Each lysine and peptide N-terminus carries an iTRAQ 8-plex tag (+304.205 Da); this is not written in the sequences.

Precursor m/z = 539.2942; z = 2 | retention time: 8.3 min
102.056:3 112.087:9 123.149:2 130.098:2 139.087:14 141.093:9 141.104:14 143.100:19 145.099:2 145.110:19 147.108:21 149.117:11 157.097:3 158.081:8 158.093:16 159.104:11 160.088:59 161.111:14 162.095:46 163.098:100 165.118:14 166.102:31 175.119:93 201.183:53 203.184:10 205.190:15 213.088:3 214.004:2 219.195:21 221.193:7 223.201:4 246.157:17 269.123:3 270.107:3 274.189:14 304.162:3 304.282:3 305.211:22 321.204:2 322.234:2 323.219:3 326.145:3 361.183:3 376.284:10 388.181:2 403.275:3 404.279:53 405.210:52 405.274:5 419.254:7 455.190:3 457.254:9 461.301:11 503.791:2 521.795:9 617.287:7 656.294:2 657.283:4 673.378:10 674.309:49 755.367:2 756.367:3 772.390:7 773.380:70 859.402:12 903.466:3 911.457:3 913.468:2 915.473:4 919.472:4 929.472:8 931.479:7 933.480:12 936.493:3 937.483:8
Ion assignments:
- 175.12: y1
- 304.16: y2
- 405.21: y3
- 617.29: y5
- 674.31: y6
- 404.28: b1
- 461.30: b2
- 673.38: b4
- 903.47: b6
- 158.09: y1-NH3
- 388.18: y3-NH3
- 656.29: y6-H2O
- 657.28: y6-NH3
- 376.28: a1
- 270.11: int. GPD
- 102.06: Imm-E
- 112.09: Imm-R-NH3
- 305.21: tag ion
Matches: {"VGPDTER": 0.98}
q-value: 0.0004 | Measured neutral mass: 1076.574 Da | Stretches of unproven order: P3-D4

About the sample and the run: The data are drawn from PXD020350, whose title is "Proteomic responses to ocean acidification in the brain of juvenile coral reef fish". Sample from Acanthochromis polyacanthus. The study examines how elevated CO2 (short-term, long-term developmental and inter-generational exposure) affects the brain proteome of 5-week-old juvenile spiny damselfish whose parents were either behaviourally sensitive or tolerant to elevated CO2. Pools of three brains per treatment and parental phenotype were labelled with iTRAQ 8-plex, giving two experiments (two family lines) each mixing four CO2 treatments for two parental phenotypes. The sample: material: whole brain; time: juvenile, 5 weeks old; extract: protein, tryptic peptides, SCX fractionated; mixed channels: control and elevated CO2 (short-term, long-term, inter-generational) for sensitive and tolerant parental phenotypes. Peptides were produced with trypsin as the protease. The mass spectrometer was Q Exactive HF.